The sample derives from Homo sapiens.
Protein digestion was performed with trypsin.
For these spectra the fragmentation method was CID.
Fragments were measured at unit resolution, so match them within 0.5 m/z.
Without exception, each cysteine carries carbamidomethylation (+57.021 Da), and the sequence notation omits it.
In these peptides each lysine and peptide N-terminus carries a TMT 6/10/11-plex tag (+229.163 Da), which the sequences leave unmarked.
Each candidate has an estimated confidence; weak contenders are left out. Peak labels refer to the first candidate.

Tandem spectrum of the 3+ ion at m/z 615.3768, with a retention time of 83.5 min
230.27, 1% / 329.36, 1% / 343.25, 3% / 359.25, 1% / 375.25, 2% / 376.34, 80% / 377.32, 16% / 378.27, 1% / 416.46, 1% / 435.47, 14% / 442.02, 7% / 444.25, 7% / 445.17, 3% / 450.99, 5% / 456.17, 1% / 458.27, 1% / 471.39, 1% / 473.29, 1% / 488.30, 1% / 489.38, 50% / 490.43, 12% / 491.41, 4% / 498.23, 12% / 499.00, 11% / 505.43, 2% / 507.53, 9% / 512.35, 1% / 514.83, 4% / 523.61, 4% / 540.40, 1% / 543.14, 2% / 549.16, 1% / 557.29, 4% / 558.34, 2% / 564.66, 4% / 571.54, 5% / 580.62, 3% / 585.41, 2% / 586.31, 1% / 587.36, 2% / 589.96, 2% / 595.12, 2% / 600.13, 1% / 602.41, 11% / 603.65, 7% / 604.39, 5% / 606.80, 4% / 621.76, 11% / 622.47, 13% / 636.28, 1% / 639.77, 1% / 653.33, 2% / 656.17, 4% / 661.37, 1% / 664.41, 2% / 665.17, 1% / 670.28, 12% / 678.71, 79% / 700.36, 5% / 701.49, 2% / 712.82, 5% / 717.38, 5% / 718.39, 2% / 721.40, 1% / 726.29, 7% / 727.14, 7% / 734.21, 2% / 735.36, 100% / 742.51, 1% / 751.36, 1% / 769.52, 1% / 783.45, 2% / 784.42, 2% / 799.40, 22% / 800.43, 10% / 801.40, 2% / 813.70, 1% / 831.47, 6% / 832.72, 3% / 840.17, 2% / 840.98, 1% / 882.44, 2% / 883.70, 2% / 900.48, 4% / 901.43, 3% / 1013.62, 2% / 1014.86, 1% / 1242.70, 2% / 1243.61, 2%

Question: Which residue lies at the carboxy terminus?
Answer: Lysine [K].

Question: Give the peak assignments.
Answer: 735.36 b_11++ | 376.34 y_1 | 678.71 b_10++ | 489.38 y_2 | 799.40 b_5 | 377.32 y_1 13C | 498.23 b_7-H2O++ | 490.43 y_2 13C | 602.41 y_3 | 621.76 b_9++ | 800.43 b_5 13C | 507.53 b_7++ | 831.47 y_5 | 717.38 y_4 | 900.48 b_6 | 1013.62 b_7 | 718.39 y_4 13C

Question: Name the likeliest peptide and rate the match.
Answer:
#1 EDILVTLNDLIK | very strong

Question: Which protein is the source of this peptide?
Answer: Cytoskeleton-associated protein 2 (CKAP2, Q8WWK9), residues 441 to 452.

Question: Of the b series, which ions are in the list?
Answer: b5, b6, b7, b9, b10 and b11.

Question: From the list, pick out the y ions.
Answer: y1, y2, y3, y4 and y5.